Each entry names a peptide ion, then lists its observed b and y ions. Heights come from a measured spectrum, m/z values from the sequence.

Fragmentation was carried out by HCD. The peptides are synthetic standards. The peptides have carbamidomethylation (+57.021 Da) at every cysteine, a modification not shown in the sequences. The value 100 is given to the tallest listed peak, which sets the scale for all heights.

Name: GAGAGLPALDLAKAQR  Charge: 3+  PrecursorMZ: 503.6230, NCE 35
129.07;16 "b2" | 175.12;5 "y1" | 186.09;31 "b3" | 251.66;1 "y4^2" | 257.12;4 "b4" | 287.18;1 "y5^2" |
303.18;2 "y2" | 314.15;3 "b5" | 343.72;3 "y6^2" | 374.21;8 "y3" | 401.23;3 "y7^2" | 427.23;1 "b6" |
457.77;12 "y8^2" | 493.29;10 "y9^2" | 502.31;9 "y4" | 541.82;100 "y10^2" | 573.35;16 "y5" | 598.36;3 "y11^2" |
626.87;6 "y12^2" | 662.39;1 "y13^2" | 686.43;11 "y6" | 690.90;2 "y14^2" | 801.46;15 "y7" | 914.54;10 "y8" |
985.58;7 "y9" | 1082.63;16 "y10" | 1252.74;1 "y12"

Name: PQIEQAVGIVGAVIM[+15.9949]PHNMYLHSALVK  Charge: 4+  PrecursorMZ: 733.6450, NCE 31
147.11;8 "y1" | 226.12;13 "b2" | 246.18;5 "y2" | 339.20;16 "b3" | 359.27;4 "y3" | 430.30;3 "y4" |
468.25;13 "b4" | 517.33;9 "y5" | 557.29;5 "y14^3" | 588.32;3 "y10^2" | 590.31;4 "y15^3" | 596.30;18 "b5" |
654.39;7 "y6" | 656.85;8 "y11^2" | 666.02;9 "y18^3" | 667.34;48 "b6" | 705.37;36 "y12^2" | 766.41;24 "b7" |
778.89;16 "y13^2" | 823.43;96 "b8" | 835.43;25 "y14^2" | 884.97;21 "y15^2" | 920.48;24 "y16^2" | 936.51;39 "b9" |
948.99;100 "y17^2" | 998.53;43 "y18^2" | 1083.58;10 "y20^2" | 1163.64;3 "b12" | 1409.74;19 "y12"

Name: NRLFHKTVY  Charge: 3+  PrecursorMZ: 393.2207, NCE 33
182.08;95 "y1" | 192.62;1 "b3^2" | 266.16;14 "b4^2" | 271.15;35 "b2" | 281.15;3 "y2" | 324.18;3 "y5^2" |
334.68;11 "b5^2" | 382.20;1 "y3" | 384.24;38 "b3" | 398.73;100 "b6^2" | 449.26;68 "b7^2" | 454.26;1 "y7^2" |
498.79;11 "b8^2" | 510.29;8 "y4" | 531.30;55 "b4" | 532.31;14 "y8^2" | 647.35;5 "y5" | 668.36;57 "b5" |
796.46;8 "b6" | 897.51;1 "b7"

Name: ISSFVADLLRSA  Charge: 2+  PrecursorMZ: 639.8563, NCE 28
177.09;5 "y2" | 201.12;31 "b2" | 288.16;6 "b3" | 333.19;20 "y3" | 422.75;3 "y8^2" | 435.22;9 "b4" |
446.27;18 "y4" | 496.28;2 "y9^2" | 534.29;11 "b5" | 539.80;2 "y10^2" | 551.82;7 "b10^2" | 559.36;17 "y5" |
583.31;1 "y11^2" | 595.33;2 "b11^2" | 605.33;3 "b6" | 674.38;35 "y6" | 720.36;3 "b7" | 745.42;100 "y7" |
833.44;2 "b8" | 844.49;47 "y8" | 946.52;1 "b9" | 991.56;16 "y9" | 1078.59;31 "y10" | 1102.63;2 "b10" |
1165.62;21 "y11"

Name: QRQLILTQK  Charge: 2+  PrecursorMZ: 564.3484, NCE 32
147.11;62 "y1" | 263.66;8 "b4^2" | 275.17;29 "y2" | 285.17;11 "b2" | 320.20;15 "b5^2" | 376.22;54 "y3" |
376.74;9 "b6^2" | 413.23;6 "b3" | 422.27;2 "y7^2" | 427.27;12 "b7^2" | 489.30;27 "y4" | 491.30;3 "b8^2" |
500.32;3 "y8^2" | 526.31;39 "b4" | 602.39;8 "y5" | 639.39;100 "b5" | 715.47;3 "y6" | 752.48;92 "b6" |
843.53;7 "y7" | 853.53;57 "b7" | 981.58;39 "b8"

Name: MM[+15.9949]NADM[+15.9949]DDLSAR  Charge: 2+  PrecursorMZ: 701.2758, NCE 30
175.12;16 "y1" | 246.16;11 "y2" | 279.08;66 "b2" | 333.19;26 "y3" | 393.13;28 "b3" | 446.27;27 "y4" |
464.16;22 "b4" | 561.30;19 "y5" | 579.19;5 "b5" | 635.76;24 "y11^2" | 676.33;22 "y6" | 823.36;31 "y7" |
938.39;59 "y8" | 1009.43;34 "y9" | 1123.47;100 "y10"

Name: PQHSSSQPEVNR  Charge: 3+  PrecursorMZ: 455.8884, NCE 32
175.12;7 "y1" | 225.61;4 "b4^2" | 226.12;3 "b2" | 269.12;9 "b5^2" | 289.16;8 "y2" | 307.67;39 "y5^2" |
312.64;5 "b6^2" | 363.18;11 "b3" | 376.67;6 "b7^2" | 388.23;27 "y3" | 450.21;7 "b4" | 517.27;24 "y4" |
537.24;6 "b5" | 614.33;100 "y5" | 624.27;8 "b6" | 752.33;7 "b7"

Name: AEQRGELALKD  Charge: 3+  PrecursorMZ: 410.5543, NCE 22
134.04;2 "y1" | 201.09;20 "b2" | 223.63;2 "y4^2" | 243.13;1 "b4^2" | 262.14;7 "y2" | 271.64;1 "b5^2" |
280.18;4 "y5^2" | 329.15;1 "b3" | 336.16;7 "b6^2" | 375.22;8 "y3" | 392.70;5 "b7^2" | 428.22;2 "b8^2" |
446.26;16 "y4" | 451.26;6 "y8^2" | 484.76;1 "b9^2" | 485.25;1 "b4" | 515.29;100 "y9^2" | 542.27;1 "b5" |
548.81;1 "b10^2" | 559.34;8 "y5" | 579.81;33 "y10^2" | 671.31;10 "b6" | 688.39;1 "y6" | 745.41;1 "y7" |
784.39;2 "b7" | 855.43;2 "b8" | 968.52;1 "b9"

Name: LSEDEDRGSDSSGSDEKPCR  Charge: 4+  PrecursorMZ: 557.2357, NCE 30
175.12;1 "y1" | 201.12;9 "b2" | 280.65;1 "y4^2" | 345.17;4 "y5^2" | 402.69;1 "y6^2" | 432.20;6 "y3" |
446.20;1 "y7^2" | 474.71;2 "y8^2" | 513.23;1 "y14^3" | 518.23;2 "y9^2" | 551.57;4 "y15^3" | 552.73;4 "b10^2" |
560.30;1 "y4" | 561.75;4 "y10^2" | 594.58;6 "y16^3" | 619.26;1 "y11^2" | 632.93;16 "y17^3" | 675.94;56 "y18^3" |
689.34;1 "y5" | 704.95;100 "y19^3" | 804.37;1 "y6" | 826.85;1 "y15^2" | 891.40;1 "y7" | 948.88;1 "y17^2"

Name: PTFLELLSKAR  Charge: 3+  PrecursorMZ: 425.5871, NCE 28
175.12;7 "y1" | 187.63;1 "y3^2" | 199.11;21 "b2" | 231.15;11 "y4^2" | 246.16;11 "y2" | 287.69;11 "y5^2" |
344.23;15 "y6^2" | 346.18;8 "b3" | 374.25;17 "y3" | 408.75;13 "y7^2" | 459.26;10 "b4" | 461.28;100 "y4" |
465.29;35 "y8^2" | 538.83;66 "y9^2" | 574.37;50 "y5" | 588.30;32 "b5" | 589.35;69 "y10^2" | 687.45;26 "y6" |
701.39;18 "b6" | 814.47;1 "b7" | 816.49;31 "y7" | 929.58;16 "y8" | 1076.65;1 "y9"

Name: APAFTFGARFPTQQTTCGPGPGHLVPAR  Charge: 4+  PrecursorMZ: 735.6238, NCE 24
169.10;77 "b2" | 175.12;10 "y1" | 240.13;60 "b3" | 246.16;2 "y2" | 343.21;59 "y3" | 346.71;9 "y6^2" |
387.20;34 "b4" | 423.75;19 "y8^2" | 442.28;20 "y4" | 452.26;1 "y9^2" | 460.24;7 "b9^2" | 488.25;16 "b5" |
500.79;28 "y10^2" | 516.60;1 "y15^3" | 529.30;21 "y11^2" | 533.78;3 "b10^2" | 555.36;15 "y5" | 559.28;3 "y16^3" |
582.30;2 "b11^2" | 609.31;22 "y12^2" | 625.32;8 "y18^3" | 632.83;3 "b12^2" | 635.32;9 "b6" | 659.84;16 "y13^2" |
674.34;8 "y19^3" | 692.34;2 "b7" | 692.42;3 "y6" | 696.86;5 "b13^2" | 710.36;20 "y14^2" | 726.37;11 "y20^3" |
749.44;3 "y7" | 750.05;15 "y21^3" | 760.89;4 "b14^2" | 763.38;6 "b8" | 769.06;69 "y22^3" | 774.39;10 "y15^2" |
795.71;4 "b23^3" | 811.41;2 "b15^2" | 818.08;75 "y23^3" | 833.41;3 "b24^3" | 838.42;4 "y16^2" | 851.76;100 "y24^3" |
861.93;2 "b16^2" | 866.43;2 "b25^3" | 888.94;2 "y17^2" | 900.79;49 "y25^3" | 903.52;4 "y9" | 919.48;8 "b9" |
924.47;48 "y26^3" | 937.47;9 "y18^2" | 956.82;3 "y27^3" | 1000.57;7 "y10" | 1011.00;3 "y19^2" | 1057.59;7 "y11" |
1066.55;3 "b10" | 1153.08;2 "y22^2" | 1217.62;4 "y12" | 1264.65;2 "b12" | 1318.67;3 "y13" | 1419.72;1 "y14"